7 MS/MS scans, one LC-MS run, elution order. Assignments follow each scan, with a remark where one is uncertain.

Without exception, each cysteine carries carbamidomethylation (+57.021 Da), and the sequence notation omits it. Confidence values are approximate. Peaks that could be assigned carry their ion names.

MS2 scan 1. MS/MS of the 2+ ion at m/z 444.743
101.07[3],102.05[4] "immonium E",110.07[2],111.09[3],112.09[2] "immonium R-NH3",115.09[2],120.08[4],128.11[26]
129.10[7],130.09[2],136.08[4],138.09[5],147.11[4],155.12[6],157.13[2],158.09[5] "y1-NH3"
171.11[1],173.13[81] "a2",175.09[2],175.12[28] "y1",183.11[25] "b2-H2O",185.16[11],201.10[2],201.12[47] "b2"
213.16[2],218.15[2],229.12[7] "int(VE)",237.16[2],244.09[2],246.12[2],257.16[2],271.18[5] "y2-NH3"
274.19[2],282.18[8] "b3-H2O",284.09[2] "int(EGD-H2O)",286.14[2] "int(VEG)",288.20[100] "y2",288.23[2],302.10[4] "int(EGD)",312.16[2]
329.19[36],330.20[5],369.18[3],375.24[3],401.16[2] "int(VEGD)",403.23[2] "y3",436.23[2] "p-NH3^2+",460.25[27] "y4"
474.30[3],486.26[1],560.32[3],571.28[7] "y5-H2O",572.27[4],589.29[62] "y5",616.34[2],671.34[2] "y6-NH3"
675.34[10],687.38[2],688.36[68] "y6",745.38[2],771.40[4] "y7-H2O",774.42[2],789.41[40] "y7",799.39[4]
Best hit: VTVEGDLR
Match probability: 99%
Elemental formula: C37H65N11O14; Calculated monoisotopic mass: 887.4712 Da; Observed mass: 887.471 Da

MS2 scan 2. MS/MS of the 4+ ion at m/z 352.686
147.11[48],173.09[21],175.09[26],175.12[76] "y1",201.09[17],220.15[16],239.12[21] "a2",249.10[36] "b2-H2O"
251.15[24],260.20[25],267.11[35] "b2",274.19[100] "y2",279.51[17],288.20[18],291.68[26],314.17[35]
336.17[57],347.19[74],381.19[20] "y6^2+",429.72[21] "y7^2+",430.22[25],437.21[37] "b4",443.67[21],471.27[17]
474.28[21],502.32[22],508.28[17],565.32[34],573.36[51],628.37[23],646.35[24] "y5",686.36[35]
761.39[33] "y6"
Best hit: EHLGLPDKEDVR
Match probability: 99%
Elemental formula: C60H98N18O21; Calculated monoisotopic mass: 1406.7154 Da; Observed mass: 1406.715 Da

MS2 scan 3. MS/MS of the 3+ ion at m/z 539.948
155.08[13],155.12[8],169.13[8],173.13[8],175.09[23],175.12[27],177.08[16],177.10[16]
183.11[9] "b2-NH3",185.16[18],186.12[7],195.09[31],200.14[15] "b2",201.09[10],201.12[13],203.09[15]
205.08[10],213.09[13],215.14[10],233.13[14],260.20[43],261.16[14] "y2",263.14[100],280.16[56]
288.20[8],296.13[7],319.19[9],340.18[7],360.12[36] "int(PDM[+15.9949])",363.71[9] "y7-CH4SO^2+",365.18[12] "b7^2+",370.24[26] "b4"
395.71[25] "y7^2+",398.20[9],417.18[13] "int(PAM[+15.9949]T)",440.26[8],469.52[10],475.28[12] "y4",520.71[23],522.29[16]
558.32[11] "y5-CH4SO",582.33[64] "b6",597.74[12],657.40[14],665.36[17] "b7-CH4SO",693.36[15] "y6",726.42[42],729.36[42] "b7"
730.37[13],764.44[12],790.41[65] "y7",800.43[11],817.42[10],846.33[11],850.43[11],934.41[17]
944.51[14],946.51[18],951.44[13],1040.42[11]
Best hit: KAGLPDM[+15.9949]VPAM[+15.9949]TINK
Match probability: 99%
Elemental formula: C69H120N18O22S2; Calculated monoisotopic mass: 1616.8266 Da; Observed mass: 1616.822 Da

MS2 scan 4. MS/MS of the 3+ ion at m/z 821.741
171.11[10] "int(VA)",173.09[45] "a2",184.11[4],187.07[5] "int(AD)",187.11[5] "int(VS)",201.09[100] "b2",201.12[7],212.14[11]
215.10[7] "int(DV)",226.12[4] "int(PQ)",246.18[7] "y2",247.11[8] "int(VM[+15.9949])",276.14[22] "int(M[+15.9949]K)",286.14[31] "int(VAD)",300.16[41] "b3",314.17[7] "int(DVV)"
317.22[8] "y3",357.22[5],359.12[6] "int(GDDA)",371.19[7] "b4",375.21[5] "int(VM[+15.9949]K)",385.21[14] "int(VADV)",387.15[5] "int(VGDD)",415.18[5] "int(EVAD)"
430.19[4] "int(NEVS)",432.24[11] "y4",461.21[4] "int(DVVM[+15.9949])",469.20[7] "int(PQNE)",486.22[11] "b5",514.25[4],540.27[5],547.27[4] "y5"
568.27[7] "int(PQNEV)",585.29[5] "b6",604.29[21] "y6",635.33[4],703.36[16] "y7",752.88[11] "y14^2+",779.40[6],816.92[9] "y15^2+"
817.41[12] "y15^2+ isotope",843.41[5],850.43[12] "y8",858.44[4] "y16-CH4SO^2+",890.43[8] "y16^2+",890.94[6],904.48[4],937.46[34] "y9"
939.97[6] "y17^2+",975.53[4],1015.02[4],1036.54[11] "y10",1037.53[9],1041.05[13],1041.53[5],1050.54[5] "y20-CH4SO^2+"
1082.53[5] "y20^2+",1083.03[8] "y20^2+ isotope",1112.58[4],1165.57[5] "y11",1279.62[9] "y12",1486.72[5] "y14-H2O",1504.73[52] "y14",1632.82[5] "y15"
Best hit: AEVADVVM[+15.9949]KPQNEVSFVGDDAVK
Match probability: 99%
Elemental formula: C106H171N27O38S; Calculated monoisotopic mass: 2462.1999 Da; Observed mass: 2462.201 Da

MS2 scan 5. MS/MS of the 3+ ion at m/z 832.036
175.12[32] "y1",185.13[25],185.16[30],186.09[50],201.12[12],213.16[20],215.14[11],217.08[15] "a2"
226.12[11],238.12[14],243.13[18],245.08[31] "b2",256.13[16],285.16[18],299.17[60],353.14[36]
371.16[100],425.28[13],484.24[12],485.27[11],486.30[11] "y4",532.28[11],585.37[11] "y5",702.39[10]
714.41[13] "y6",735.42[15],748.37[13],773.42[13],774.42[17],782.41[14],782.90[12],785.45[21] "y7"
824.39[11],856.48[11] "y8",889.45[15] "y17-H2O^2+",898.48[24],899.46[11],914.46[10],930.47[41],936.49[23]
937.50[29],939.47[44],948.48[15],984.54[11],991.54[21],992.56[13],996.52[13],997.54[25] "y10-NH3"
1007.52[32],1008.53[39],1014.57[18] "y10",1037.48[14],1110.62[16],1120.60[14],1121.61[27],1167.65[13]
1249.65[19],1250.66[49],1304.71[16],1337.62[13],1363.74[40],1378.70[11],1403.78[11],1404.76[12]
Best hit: DEMYCADEAFFTGTAAEVTPIR
Match probability: 90%
Elemental formula: C108H160N26O38S2; Calculated monoisotopic mass: 2493.0828 Da; Observed mass: 2493.086 Da

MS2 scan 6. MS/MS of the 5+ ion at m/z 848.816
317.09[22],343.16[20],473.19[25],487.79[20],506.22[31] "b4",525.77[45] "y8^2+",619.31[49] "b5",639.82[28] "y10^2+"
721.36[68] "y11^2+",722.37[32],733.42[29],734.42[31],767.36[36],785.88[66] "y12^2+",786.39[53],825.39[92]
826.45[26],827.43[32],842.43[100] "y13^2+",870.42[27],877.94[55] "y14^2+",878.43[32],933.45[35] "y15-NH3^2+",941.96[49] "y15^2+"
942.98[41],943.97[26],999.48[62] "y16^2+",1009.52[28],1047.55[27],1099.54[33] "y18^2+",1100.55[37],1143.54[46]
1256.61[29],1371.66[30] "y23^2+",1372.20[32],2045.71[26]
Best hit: NLYDLPPEEDAKIPTVCSSLDQALEYLDNDREFLTR
Match probability: 90%
Elemental formula: C185H287N47O65S; Calculated monoisotopic mass: 4239.0318 Da; Observed mass: 4239.044 Da

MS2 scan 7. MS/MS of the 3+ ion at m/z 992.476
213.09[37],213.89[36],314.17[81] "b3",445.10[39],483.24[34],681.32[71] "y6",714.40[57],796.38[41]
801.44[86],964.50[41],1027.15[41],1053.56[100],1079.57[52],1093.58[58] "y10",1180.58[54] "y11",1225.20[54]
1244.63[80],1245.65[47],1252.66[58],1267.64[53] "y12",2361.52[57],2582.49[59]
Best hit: AIEFYQLLSSFDFM[+15.9949]SSTPTLFNSGTR
Match probability: 60%
Observed mass: 2974.406 Da

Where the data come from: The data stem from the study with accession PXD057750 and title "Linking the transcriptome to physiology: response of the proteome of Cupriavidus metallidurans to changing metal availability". Species sampled: Cupriavidus metallidurans CH34. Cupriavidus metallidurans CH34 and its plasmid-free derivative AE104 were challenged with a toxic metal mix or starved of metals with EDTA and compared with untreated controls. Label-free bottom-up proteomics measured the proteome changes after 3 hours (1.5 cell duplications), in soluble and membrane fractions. Experimental condition: medium: Tris-buffered mineral salt medium with sodium gluconate. Digestion enzyme: trypsin. The mass spectrometer used was Orbitrap Exploris 480, with HCD as the fragmentation method.